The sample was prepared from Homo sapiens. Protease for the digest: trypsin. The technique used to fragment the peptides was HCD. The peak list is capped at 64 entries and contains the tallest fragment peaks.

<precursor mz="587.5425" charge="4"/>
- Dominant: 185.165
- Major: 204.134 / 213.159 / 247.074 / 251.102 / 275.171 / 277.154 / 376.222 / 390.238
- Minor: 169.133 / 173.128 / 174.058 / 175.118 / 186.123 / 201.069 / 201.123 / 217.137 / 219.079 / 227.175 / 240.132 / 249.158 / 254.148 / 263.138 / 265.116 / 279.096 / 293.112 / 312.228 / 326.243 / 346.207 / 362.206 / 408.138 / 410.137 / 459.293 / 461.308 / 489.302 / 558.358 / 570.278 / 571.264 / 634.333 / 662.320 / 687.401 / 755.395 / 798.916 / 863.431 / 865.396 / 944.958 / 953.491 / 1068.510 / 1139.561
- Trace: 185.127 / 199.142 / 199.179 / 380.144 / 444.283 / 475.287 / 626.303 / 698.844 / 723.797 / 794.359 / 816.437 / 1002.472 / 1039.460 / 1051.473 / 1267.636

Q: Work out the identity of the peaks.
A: [(204.134, "y2+ +GK"), (275.171, "y3+ +A"), (346.207, "y4+ +A"), (459.293, "y5+ +L"), (558.358, "y6+ +V"), (687.401, "y7+ +E"), (816.437, "y8+ +E"), (953.491, "y9+ +H"), (1068.510, "y10+ +N[Deamidated]"), (1139.561, "y11+ +A"), (570.278, "y11++"), (1267.636, "y12+ +K"), (634.333, "y12++"), (698.844, "y13++ +E"), (755.395, "y14++ +L"), (798.916, "y15++ +S"), (863.431, "y16++ +E"), (944.958, "y17++ +Y"), (1002.472, "y18++ +D"), (213.159, "b2+ +VI"), (186.123, "y2-H2O+"), (185.165, "a2+"), (173.128, "SL-CO internal"), (185.127, "LA internal"), (201.123, "SL internal"), (219.079, "MD-CO internal"), (247.074, "MD internal"), (251.102, "DY-CO internal"), (265.116, "YE-CO internal"), (279.096, "DY internal"), (293.112, "YE internal"), (380.144, "YES internal"), (408.138, "DYE internal"), (410.137, "MDY internal")]

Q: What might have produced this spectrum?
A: VIMDYESLEKAN[Deamidated]HEEVLAAGK, probability 99%

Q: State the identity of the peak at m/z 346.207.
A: The peak at m/z 346.207 is the ion y4+, which here means the last 4 residues (AAGK), charge 1+.

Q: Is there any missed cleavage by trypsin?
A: 1 (after K10).